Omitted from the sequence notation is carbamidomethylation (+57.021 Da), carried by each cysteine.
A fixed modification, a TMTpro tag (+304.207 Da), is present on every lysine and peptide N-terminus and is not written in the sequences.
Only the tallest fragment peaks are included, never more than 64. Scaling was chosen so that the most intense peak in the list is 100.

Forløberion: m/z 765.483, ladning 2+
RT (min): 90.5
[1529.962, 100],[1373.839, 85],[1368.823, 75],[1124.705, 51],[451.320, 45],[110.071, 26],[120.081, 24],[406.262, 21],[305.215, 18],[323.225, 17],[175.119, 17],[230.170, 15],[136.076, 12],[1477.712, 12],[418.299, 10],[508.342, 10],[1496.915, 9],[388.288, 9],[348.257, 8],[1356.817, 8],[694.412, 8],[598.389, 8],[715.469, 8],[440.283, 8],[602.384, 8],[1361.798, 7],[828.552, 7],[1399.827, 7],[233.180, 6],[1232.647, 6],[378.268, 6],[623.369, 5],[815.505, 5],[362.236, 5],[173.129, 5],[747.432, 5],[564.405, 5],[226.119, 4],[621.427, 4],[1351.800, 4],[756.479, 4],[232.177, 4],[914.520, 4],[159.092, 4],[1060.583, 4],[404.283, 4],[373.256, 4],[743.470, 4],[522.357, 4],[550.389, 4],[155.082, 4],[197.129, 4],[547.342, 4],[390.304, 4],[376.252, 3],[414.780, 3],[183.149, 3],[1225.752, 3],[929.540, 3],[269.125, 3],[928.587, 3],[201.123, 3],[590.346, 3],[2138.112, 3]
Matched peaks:
  175.119 y1 +R
  373.256 y3 +VV
  815.505 y7
  928.587 y8 +I
  1124.705 y10 +PV
  406.262 b1 +T
  602.384 b3 +PV
  715.469 b4 +I
  828.552 b5 +L
  378.268 a1
  756.479 parent-18(2+)
  1529.962 parent
  305.215 intact tag
Possible identities:
#1 TPVILISEVVR (99%)
Formula: C64[13C]7H125N15[15N]2O19
Explained intensity: 32%
Cleavages seen: 6 of 10
Protein match: Huntingtin (Htt, P51111)
Location: 2660-2670
Protein's organism: Rattus norvegicus
Precursor neutral mass: 1528.951 Da

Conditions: The biological material was derived from Rattus norvegicus. Sample conditions: material: hippocampus; time: young adult (8 weeks old at start); tmt mix: ethanol gavage and water gavage rats; fraction: 13. Proteins were subjected to digestion with trypsin. Which instrument? Q Exactive HF.